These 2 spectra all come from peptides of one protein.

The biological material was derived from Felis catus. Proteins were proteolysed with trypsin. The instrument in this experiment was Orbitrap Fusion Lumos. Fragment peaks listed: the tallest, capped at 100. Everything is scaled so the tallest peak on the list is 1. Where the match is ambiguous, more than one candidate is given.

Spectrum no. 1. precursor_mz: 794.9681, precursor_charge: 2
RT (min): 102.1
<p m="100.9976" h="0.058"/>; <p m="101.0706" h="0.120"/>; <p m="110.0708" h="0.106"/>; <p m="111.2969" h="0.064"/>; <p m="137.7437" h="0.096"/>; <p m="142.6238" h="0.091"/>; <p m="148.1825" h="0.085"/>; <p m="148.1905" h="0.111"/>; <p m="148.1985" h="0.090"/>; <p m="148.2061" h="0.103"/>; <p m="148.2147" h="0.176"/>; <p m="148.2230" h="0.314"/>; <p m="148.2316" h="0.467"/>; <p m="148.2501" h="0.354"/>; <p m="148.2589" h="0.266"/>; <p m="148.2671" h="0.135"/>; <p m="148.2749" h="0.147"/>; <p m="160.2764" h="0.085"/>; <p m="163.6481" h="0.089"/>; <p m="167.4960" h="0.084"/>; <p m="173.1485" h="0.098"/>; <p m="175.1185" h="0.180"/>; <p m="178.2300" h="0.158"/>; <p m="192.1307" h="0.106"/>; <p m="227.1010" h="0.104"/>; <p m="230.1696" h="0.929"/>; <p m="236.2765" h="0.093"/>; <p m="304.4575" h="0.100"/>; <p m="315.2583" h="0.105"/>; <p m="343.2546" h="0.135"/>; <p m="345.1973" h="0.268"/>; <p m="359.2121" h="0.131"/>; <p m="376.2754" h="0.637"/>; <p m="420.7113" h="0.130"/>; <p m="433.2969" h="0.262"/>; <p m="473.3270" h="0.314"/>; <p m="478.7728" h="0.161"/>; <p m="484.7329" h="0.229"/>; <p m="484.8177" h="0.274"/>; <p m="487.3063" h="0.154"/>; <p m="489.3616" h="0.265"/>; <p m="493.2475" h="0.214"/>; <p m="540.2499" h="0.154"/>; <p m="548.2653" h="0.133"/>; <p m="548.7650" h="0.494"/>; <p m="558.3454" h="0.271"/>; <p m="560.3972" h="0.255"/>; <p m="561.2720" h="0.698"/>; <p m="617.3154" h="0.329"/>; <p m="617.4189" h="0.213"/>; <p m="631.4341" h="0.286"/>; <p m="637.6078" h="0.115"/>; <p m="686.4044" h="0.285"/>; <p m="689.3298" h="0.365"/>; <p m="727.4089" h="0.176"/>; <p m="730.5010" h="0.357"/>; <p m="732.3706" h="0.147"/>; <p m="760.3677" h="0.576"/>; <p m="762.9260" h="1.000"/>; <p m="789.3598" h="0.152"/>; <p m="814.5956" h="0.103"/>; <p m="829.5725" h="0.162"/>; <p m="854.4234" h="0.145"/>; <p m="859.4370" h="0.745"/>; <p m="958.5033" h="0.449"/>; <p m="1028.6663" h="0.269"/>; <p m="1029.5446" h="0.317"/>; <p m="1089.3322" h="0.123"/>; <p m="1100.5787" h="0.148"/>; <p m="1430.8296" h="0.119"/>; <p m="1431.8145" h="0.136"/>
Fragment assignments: 376.2754 is y1+ +K[TMT6plex], 489.3616 is y2+ +L, 560.3972 is y3+ +A, 631.4341 is y4+ +A, 730.5010 is y5+ +V, 829.5725 is y6+ +V, 1028.6663 is y8+ +QA, 345.1973 is b1+ +[TMT6plex]-D, 561.2720 is b3+ +TD, 689.3298 is b4+ +Q, 760.3677 is b5+ +A, 859.4370 is b6+ +V, 958.5033 is b7+ +V, 1029.5446 is b8+ +A, 1100.5787 is b9+ +A, 732.3706 is a5+, 101.0706 is immonium Q, 230.1696 is cleaved tag
Candidate: [TMT6plex]-DTDQAVVAALK[TMT6plex]
How sure: 99%
Competing matches: nothing close

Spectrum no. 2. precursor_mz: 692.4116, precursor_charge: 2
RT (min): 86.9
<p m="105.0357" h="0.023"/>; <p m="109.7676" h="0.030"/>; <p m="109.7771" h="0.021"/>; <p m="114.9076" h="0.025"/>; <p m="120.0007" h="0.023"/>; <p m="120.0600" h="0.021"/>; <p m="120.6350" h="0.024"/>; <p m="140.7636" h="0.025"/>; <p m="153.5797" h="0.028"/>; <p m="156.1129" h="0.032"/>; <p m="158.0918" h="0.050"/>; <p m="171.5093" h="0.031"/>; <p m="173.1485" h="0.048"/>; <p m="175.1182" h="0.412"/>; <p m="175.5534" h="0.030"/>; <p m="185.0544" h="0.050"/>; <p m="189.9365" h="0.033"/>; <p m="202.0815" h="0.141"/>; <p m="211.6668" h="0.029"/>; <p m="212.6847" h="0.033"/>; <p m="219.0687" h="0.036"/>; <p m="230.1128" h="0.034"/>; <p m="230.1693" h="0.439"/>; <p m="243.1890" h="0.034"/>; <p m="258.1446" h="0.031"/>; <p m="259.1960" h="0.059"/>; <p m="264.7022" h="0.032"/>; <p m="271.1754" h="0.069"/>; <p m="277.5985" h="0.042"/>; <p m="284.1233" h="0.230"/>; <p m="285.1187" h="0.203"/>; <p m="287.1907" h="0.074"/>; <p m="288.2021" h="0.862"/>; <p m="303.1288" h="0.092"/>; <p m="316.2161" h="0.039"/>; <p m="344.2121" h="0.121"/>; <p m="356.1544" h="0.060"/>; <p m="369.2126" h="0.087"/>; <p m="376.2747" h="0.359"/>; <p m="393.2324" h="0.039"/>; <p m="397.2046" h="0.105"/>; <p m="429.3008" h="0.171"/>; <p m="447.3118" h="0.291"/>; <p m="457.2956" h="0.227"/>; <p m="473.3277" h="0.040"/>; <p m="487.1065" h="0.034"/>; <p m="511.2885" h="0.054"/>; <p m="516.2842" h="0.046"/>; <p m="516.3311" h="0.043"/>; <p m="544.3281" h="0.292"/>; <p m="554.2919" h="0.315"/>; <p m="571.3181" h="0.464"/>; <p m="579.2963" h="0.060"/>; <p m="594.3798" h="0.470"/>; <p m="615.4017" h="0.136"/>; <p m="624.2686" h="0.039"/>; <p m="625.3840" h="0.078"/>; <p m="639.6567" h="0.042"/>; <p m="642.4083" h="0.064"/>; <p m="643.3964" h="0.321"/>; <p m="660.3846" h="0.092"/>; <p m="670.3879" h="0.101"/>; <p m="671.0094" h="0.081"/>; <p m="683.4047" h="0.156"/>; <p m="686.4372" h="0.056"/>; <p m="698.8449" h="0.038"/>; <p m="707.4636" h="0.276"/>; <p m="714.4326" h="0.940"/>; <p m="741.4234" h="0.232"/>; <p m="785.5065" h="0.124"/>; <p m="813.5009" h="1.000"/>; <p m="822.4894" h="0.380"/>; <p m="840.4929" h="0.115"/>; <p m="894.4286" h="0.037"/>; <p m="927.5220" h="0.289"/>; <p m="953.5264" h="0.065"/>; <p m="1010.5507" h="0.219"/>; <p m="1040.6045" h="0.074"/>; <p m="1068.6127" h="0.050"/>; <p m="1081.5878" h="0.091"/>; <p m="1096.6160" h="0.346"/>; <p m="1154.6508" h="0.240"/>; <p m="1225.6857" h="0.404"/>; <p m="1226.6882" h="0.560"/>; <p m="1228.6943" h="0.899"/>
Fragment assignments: 175.1182 is y1+ +R, 288.2021 is y2+ +I, 571.3181 is y5+ +PGE, 670.3879 is y6+ +V, 741.4234 is y7+ +A, 840.4929 is y8+ +V, 927.5220 is y9+ +S, 1040.6045 is y10+ +L, 287.1907 is b1+ +[TMT6plex]-G, 344.2121 is b2+ +G, 457.2956 is b3+ +L, 544.3281 is b4+ +S, 643.3964 is b5+ +V, 714.4326 is b6+ +A, 813.5009 is b7+ +V, 1096.6160 is b10+ +PGE, 158.0918 is y1-NH3+, 271.1754 is y2-NH3+, 554.2919 is y5-NH3+, 625.3840 is b5-H2O+, 259.1960 is a1+, 316.2161 is a2+, 429.3008 is a3+, 516.3311 is a4+, 615.4017 is a5+, 686.4372 is a6+, 785.5065 is a7+, 683.4047 is prec-H2O++, 258.1446 is GLS internal, 284.1233 is PGE internal, 397.2046 is PGEI internal, 230.1693 is cleaved tag
Candidate: [TMT6plex]-GGLSVAVPGEIR
How sure: 99%
Competing matches: nothing close

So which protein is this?
Glutathione hydrolase (GGT1, A0ABI7Z0N0).

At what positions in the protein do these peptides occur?
GGLSVAVPGEIR (127-138), DTDQAVVAALK (517-527).

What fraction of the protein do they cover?
They account for 23 of the protein's 568 residues (4%).